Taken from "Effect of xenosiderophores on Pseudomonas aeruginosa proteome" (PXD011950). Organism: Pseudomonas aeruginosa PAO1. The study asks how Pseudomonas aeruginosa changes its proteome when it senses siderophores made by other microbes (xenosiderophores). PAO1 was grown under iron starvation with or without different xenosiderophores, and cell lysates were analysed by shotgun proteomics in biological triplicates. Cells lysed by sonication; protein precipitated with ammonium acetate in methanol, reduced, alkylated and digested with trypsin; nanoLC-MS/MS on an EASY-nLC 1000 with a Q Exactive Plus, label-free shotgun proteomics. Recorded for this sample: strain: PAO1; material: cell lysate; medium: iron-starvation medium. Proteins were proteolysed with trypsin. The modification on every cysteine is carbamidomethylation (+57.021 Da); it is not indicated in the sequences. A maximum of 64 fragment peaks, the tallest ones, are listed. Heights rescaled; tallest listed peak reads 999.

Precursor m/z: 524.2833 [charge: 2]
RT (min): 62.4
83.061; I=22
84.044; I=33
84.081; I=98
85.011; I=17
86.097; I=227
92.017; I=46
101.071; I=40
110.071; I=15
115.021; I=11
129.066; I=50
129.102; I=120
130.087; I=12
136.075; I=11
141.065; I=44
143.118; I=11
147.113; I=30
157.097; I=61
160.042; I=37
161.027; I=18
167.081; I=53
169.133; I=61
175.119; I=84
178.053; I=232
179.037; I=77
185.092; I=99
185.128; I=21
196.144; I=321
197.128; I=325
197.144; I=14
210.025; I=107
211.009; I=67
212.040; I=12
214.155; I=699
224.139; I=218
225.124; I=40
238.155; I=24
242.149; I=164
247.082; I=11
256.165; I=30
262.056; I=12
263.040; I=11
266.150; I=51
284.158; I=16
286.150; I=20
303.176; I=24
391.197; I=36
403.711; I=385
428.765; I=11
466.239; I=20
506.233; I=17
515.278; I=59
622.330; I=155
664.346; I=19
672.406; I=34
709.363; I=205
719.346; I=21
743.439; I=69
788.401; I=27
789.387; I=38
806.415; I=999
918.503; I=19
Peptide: QLPSVGYQR
ID confidence: 0.99
Close rivals: none close
Modifications: none | Molecular formula: C46H74N14O14 | Calculated monoisotopic mass: 1046.5509 Da | Mass error: +1.1 ppm | From protein: Heme-transport protein, PhuT (phuT, Q9HV90) | Residues: 65-73 | Taxon: Pseudomonas aeruginosa | Precursor neutral mass: 1046.552 Da | Order taken from the database: Q1-L2, V5-G6
Fragment matches:
  84.044 Imm-Q-NH3
  86.097 Imm-L/I
  101.071 a1
  129.102 int VG-CO
  136.075 Imm-Y
  157.097 int VG
  167.081 int PS-H2O
  175.119 y1
  185.092 int PS
  214.155 a2
  224.139 b2-H2O
  225.124 b2-NH3
  242.149 b2
  266.150 int PSV-H2O
  284.158 int PSV
  286.150 y2-NH3
  303.176 y2
  403.711 y7²⁺
  466.239 y3
  506.233 y4-NH3
  515.278 prec-H2O²⁺
  622.330 y5
  709.363 y6
  788.401 y7-H2O
  789.387 y7-NH3
  806.415 y7